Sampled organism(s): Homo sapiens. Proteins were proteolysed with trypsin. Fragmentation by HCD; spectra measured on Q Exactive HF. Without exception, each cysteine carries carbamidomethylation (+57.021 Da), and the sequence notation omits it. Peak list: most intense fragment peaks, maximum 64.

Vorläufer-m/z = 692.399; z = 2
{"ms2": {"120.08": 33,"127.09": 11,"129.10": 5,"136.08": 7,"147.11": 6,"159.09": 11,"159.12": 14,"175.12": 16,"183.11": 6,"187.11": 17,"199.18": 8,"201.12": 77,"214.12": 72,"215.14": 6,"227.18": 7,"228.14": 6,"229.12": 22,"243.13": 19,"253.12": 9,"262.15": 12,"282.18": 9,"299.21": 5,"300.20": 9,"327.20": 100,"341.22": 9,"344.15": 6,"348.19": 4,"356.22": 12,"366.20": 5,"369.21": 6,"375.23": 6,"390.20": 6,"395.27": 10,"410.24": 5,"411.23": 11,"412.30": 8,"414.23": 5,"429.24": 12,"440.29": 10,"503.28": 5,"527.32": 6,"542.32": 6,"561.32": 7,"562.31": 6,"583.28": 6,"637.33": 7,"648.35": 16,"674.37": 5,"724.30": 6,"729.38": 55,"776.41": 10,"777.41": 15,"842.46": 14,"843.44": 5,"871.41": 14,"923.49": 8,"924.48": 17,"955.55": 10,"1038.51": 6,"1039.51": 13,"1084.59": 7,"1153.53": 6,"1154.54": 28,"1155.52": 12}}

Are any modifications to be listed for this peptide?
No, none to report.

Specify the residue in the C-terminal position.
Lysine [K].

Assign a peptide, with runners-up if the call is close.
SVLELIPELNEK (99%)

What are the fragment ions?
ion	m/z
y1-18	129.10
y1	147.11
b2	187.11
b3-18	282.18
b3	300.20
y3	390.20
b4-18	411.23
b4	429.24
y4	503.28
b5	542.32
y6	729.38
y7	842.46
y8	955.55
y9	1084.59
Further peaks fit a co-eluting peptide: DLDDFQSWLSR, charge 2, m/z 691.33; its peaks: y1 175.12, b2 229.12, y2 262.15, y3 375.23, y4 561.32, y5 648.35, y6 776.41, y8 1038.51, y9 1153.53